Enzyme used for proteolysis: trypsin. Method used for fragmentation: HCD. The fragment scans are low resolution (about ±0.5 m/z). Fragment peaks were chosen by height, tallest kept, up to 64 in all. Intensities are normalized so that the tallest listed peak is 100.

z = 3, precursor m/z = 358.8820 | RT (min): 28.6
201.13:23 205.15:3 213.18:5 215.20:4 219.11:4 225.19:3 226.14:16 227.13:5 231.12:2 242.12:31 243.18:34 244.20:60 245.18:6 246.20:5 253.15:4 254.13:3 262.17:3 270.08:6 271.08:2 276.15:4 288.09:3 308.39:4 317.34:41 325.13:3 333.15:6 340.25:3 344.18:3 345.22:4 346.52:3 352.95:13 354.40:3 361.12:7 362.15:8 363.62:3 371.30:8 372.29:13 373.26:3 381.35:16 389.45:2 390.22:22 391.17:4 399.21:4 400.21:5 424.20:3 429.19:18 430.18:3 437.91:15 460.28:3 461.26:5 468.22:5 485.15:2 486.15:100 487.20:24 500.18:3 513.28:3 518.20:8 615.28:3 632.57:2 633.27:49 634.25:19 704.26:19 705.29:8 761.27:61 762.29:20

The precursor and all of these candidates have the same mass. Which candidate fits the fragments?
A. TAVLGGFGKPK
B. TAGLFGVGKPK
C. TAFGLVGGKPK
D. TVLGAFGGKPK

Answer: D
b and y ion matches: 8 for A, 5 for B, 7 for C and 15 for D.

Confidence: firm
Labelled peaks: {"486.15": "y5", "761.27": "y8", "244.20": "y2", "633.27": "y6", "317.34": "y6(2+)", "201.13": "b2", "762.29": "y8 isotope", "634.25": "y6 isotope", "704.26": "y7", "429.19": "y4", "226.14": "y2-H2O", "381.35": "y8(2+)", "437.91": "y9(2+)", "372.29": "y3", "705.29": "y7 isotope", "430.18": "y4 isotope", "373.26": "y3 isotope"}